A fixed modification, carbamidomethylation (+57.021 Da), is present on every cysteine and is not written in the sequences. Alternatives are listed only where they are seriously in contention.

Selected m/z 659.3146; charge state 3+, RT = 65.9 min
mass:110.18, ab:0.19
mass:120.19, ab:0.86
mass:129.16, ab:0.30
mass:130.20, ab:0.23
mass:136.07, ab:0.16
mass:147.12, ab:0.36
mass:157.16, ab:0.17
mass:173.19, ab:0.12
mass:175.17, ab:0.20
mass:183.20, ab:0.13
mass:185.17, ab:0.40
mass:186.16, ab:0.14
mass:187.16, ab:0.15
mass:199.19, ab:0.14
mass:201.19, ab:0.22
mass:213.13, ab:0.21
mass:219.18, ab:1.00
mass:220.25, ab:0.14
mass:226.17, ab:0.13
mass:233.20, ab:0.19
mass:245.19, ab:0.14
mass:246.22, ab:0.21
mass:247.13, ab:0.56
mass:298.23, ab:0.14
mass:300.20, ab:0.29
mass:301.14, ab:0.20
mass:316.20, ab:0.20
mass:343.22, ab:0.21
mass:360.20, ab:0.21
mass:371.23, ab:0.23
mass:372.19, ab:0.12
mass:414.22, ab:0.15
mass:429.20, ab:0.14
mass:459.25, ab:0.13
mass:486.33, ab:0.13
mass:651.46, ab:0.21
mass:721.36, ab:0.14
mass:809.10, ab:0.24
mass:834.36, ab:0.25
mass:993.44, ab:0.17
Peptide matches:
1. VFIAEDLGCHMDEVNVK, very high, 99%
Modified residues: only the fixed ones
Calculated mass: 1974.9179 Da
Error: +2.0 ppm
Matched intensity: 53%
Backbone bonds with an ion: 7 of 16
Observed mass: 1974.922 Da
Fragment annotation: 110.18 = imm H, 120.19 = imm F, 129.16 = y1-H2O, 147.12 = y1, 219.18 = a2, 246.22 = y2, 247.13 = b2, 343.22 = y3-NH3 or b3-NH3, 360.20 = y3 or b3, 414.22 = b8-H2O++ or b4-NH3, 459.25 = y4, 486.33 = y8++, 651.46 = y11++, 809.10 = y14++ or b14++, 834.36 = y7

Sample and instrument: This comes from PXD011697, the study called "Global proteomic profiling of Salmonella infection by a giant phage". Sample: Salmonella phage SPN3US. Conditions of this sample: material: cells; medium: M9CA medium with glucose. Peptides were produced with trypsin as the protease. MS used: Orbitrap Fusion Lumos. Fragment m/z values are accurate only to about 0.5.